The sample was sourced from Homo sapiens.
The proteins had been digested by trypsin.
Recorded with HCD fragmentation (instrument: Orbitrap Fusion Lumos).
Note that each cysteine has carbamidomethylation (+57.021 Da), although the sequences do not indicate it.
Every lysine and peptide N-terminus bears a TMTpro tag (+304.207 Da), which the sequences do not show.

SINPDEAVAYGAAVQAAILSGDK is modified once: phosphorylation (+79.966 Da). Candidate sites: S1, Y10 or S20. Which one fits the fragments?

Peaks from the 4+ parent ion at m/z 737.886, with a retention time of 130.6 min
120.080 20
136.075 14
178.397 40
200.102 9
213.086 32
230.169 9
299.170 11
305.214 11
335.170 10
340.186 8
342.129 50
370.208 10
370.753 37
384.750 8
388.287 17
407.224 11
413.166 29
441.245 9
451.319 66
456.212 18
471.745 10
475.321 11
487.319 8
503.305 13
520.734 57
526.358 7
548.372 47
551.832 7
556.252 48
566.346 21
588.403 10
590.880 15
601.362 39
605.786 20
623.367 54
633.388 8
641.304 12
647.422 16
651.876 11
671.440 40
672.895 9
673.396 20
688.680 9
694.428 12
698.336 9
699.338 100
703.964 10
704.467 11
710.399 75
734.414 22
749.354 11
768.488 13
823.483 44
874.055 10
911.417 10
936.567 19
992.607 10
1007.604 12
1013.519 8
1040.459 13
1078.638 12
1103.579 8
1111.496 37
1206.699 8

Position of the modification: S1. Written out: S[Phospho]INPDEAVAYGAAVQAAILSGDK. Judged by b3+ at 699.338, b6+ at 1040.459 and b7+ at 1111.496, the fit is to S1 and not to Y10. The modification must be on S1, not on S20, to fit b3+ at 699.338, y4+ at 710.399 and y5+ at 823.483.

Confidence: very strong
Interpreted peaks:
- y1+, 451.319
- y2+, 566.346
- y3+, 623.367
- y4+, 710.399
- y5+, 823.483
- y6+, 936.567
- y7+, 1007.604
- y8+, 1078.638
- y9+, 1206.699
- b3+, 699.338
- b5+, 911.417
- b6+, 1040.459
- b7+, 1111.496
- b2-H3PO4+, 487.319
- b3-H3PO4+, 601.362
- b7-H3PO4+, 1013.519
- int(GAA), 200.102
- int(AVQ), 299.170
- int(PDE), 342.129
- int(AAVQ), 370.208
- int(PDEA), 413.166
- imm Y, 136.075
- tag ion, 305.214